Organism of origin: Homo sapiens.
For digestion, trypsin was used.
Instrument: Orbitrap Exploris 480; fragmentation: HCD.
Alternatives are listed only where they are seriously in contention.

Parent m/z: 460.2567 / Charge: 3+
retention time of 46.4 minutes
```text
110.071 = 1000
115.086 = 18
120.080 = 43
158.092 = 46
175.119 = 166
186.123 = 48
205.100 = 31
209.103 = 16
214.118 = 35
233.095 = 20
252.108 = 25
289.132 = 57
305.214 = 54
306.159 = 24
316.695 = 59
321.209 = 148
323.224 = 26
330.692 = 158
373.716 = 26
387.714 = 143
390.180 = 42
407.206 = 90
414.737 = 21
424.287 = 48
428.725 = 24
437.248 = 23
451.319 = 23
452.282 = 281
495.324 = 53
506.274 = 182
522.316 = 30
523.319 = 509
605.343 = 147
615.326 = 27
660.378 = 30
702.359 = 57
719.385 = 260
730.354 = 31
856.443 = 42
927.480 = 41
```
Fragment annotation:
y_1 +R 175.12
y_2 +M 306.16
y_3 +T 407.21
y_4 +V 506.27
y_5 +V 605.34
y_6 +N 719.39
y_7 +H 856.44
y_7 2+ 428.73
y_8 +A 927.48
b_1 +(+304.21)-F 452.28
b_2 +A 523.32
b_3 +H 660.38
b_3 2+ 330.69
b_4 2+ +N 387.71
b_5 2+ +V 437.25
y_1-NH3 158.09
y_2-NH3 289.13
y_3-NH3 390.18
y_6-NH3 702.36
a_1 424.29
a_2 495.32
internal NV-CO 186.12
internal TM-CO 205.10
internal AH 209.10
internal NV 214.12
internal TM 233.10
internal HN 252.11
immonium H 110.07
immonium F 120.08
whole tag 305.21
Sequence: (+304.21)-FAHNVVTMR
Confidence: confident
Modifications: a TMTpro tag on the N-terminus; Molecular formula: C55[13C]7H100N16[15N]2O15S; Calculated monoisotopic mass: 1377.7512 Da; Error: -2.1 ppm; Intensity explained: 90%; Cleavages seen: 8 of 8; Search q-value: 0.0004; Organism: Homo sapiens; Neutral mass: 1377.748 Da